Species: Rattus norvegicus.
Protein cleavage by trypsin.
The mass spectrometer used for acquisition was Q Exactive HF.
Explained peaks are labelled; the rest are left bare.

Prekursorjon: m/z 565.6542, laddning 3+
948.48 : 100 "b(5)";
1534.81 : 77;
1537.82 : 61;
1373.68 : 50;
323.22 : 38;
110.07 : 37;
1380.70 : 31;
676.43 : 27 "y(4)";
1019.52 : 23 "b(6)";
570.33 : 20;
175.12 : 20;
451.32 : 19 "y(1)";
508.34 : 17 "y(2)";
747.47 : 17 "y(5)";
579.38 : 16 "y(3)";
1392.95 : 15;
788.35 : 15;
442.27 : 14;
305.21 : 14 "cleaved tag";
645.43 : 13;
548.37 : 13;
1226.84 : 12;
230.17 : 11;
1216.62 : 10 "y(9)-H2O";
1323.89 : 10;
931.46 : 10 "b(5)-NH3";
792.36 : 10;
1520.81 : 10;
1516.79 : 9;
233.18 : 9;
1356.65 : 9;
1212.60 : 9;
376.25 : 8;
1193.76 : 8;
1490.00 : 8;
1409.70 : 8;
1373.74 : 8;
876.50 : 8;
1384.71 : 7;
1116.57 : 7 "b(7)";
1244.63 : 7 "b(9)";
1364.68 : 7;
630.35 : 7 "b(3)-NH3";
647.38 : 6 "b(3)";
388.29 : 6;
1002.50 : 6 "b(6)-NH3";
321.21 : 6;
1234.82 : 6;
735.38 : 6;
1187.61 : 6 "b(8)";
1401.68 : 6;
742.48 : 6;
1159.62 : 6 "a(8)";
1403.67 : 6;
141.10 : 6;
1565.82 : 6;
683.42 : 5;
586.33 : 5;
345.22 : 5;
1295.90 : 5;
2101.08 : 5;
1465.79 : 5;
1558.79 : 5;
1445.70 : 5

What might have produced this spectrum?
[+304.2071]-RGEWDAPAGK[+304.2071]
Confidence in the match: 0.99

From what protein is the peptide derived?
Activated CDC42 kinase 1 (Tnk2, Q5U2X5), residues 142 to 151.

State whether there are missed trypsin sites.
Missed after R1; count 1.